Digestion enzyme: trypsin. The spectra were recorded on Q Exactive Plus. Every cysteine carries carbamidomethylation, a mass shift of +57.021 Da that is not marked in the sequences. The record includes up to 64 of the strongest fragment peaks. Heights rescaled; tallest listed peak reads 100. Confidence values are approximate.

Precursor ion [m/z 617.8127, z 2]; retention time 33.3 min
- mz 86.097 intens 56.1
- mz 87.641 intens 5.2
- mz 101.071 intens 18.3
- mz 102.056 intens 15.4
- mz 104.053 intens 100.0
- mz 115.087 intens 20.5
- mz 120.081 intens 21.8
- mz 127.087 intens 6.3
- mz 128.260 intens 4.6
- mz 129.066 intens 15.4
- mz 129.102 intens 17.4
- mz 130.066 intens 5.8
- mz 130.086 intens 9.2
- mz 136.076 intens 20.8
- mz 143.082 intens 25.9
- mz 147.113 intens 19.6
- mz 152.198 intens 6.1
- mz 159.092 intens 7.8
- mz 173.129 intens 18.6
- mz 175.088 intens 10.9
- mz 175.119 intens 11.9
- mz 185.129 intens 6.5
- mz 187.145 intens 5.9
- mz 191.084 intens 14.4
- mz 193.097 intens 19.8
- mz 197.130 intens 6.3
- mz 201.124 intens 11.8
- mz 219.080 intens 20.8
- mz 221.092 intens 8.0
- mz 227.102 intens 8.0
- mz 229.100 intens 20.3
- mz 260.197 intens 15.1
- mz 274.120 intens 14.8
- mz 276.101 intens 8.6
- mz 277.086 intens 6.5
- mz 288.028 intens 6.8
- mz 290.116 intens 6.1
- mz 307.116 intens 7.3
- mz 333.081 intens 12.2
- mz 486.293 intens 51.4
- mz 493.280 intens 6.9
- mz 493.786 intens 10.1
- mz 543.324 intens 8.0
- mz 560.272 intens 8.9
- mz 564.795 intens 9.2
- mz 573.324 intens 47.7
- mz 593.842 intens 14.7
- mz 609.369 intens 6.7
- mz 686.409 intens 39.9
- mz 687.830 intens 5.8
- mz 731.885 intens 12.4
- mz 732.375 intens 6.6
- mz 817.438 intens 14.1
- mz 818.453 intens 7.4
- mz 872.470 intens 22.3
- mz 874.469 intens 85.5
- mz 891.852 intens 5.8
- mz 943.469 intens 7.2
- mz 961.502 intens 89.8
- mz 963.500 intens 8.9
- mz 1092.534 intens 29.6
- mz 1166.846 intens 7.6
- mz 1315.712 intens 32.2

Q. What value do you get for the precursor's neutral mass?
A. By the relation M = (m/z − 1.00728) × 2, M is 1233.611 Da.

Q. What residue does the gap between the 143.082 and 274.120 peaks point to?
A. Here the gap is 131.038, a match for methionine (M) with its residue mass of 131.040.

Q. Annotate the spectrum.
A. 147.113 [y1 +K], 260.197 [y2 +L], 486.293 [y4 +PE], 573.324 [y5 +S], 686.409 [y6 +L], 874.469 [y8 +GM], 961.502 [y9 +S], 1092.534 [y10 +M], 143.082 [b2 +AA], 274.120 [b3 +M], 129.102 [y1-H2O], 130.086 [y1-NH3], 115.087 [a2], 173.129 [int LS-CO], 191.084 [int MS-CO], 201.124 [int LS], 219.080 [int MS], 227.102 [int PE], 276.101 [int MSG], 290.116 [int AMS], 86.097 [imm. L/I], 102.056 [imm. E], 104.053 [imm. M]

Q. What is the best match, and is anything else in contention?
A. AAMSGMLSPELK
Estimated probability: 0.99

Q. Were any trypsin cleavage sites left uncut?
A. No site was missed.

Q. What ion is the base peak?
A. That peak, m/z 104.053, is imm. M: the immonium ion of methionine.

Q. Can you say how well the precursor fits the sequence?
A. The error is +0.9 ppm relative to the theoretical m/z of 617.8121.

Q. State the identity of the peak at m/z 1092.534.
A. What appears at m/z 1092.534 is y10, namely the last 10 residues (MSGMLSPELK), charge 1+.